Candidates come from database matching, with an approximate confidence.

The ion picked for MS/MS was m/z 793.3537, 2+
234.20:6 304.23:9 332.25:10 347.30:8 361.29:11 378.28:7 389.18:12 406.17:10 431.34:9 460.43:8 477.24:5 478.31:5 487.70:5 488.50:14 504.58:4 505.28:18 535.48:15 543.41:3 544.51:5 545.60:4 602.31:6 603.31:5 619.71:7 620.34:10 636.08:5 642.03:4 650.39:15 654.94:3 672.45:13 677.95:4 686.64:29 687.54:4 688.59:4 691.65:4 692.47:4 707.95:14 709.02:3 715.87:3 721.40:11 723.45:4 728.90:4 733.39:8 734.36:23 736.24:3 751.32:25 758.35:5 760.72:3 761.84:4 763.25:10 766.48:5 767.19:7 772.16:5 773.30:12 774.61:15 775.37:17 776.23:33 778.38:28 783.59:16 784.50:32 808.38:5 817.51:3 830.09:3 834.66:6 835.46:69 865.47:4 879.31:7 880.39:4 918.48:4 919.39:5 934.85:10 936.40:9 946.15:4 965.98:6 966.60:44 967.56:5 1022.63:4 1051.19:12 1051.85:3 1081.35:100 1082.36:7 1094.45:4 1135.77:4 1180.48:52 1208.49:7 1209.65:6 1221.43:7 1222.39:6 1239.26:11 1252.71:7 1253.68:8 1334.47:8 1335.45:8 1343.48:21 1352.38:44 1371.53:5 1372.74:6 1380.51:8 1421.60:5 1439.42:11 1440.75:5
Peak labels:
ion	m/z
y(2) +SK	234.20
y(3) +I	347.30
y(5) +GM	535.48
y(6) +D	650.39
y(7) +A	721.40
y(8) +G	778.38
y(9) +G	835.46
y(10) +M	966.60
y(11) +D	1081.35
y(12) +V	1180.48
y(13) +Y	1343.48
y(13)²⁺	672.45
y(14)²⁺ +A	707.95
b(4)	406.17
b(5) +V	505.28
b(6) +D	620.34
b(7) +M	751.32
b(8) +G	808.38
b(9) +G	865.47
b(10) +A	936.40
b(11) +D	1051.19
b(13) +GM	1239.26
b(14) +I	1352.38
b(15) +S	1439.42
y(9)-H2O	817.51
b(4)-NH3	389.18
b(6)-H2O	602.31
b(7)-H2O	733.39
b(7)-NH3	734.36
b(10)-H2O	918.48
b(10)-NH3	919.39
b(13)-H2O	1221.43
b(14)-H2O	1334.47
b(15)-H2O	1421.60
a(4)	378.28
a(5)	477.24
a(7)	723.45
precursor-H2O²⁺	784.50
y(10) M+1	967.56
y(11) M+1	1082.36
b(14)-H2O M+1	1335.45
Possible peptides:
  GNAYVDMGGADGMISK 99%
Modified residues: none
Molecular formula: C65H104N18O24S2
Calculated monoisotopic mass: 1584.6912 Da
Mass error: +1.0 ppm
Backbone bonds with an ion: 13 of 15
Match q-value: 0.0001
Measured neutral mass: 1584.693 Da
Residues the ladder does not order: G1-N2, G12-M13

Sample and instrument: Organisms in this study: Bathymodiolus thermophilus and Bathymodiolus azoricus. Conditions of this sample: material: gill tissue. Proteolytic enzyme: trypsin. Fragment m/z values are accurate only to about 0.5.